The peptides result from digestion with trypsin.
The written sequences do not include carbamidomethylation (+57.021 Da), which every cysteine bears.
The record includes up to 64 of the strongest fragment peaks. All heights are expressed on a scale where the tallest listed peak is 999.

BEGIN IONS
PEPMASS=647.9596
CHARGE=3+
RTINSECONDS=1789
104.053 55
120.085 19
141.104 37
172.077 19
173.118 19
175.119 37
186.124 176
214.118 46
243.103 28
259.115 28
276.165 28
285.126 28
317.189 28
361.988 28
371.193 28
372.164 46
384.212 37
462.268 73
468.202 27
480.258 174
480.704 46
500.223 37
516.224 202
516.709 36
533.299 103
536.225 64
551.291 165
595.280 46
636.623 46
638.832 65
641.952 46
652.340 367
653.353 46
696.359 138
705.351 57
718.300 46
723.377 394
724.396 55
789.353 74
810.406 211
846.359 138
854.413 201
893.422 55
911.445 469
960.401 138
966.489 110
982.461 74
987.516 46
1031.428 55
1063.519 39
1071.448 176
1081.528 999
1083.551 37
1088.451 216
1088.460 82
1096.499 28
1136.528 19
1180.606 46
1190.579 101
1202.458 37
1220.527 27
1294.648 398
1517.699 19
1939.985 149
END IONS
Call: HFVCSSAGNAGMATAYAAR - confident, 99%
Mods: only the fixed ones
Formula: C81H124N26O26S2
Precursor mass error: -2.7 ppm
Backbone bonds with an ion: 11 of 18
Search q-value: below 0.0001
Matched peaks:
104.053	Imm-M
175.119	y_1
317.189	y_3
480.258	y_4
480.704	b_9^2
516.224	b_10^2
536.225	b_11-NH3^2
551.291	y_5
641.952	precursor-H2O^3
652.340	y_6
718.300	b_6
723.377	y_7
846.359	b_8
854.413	y_8
893.422	y_9-H2O
911.445	y_9
960.401	b_9
982.461	y_10
1031.428	b_10
1071.448	b_11-NH3
1088.460	b_11
1096.499	y_11
1136.528	y_12-NH3
1202.458	b_12-NH3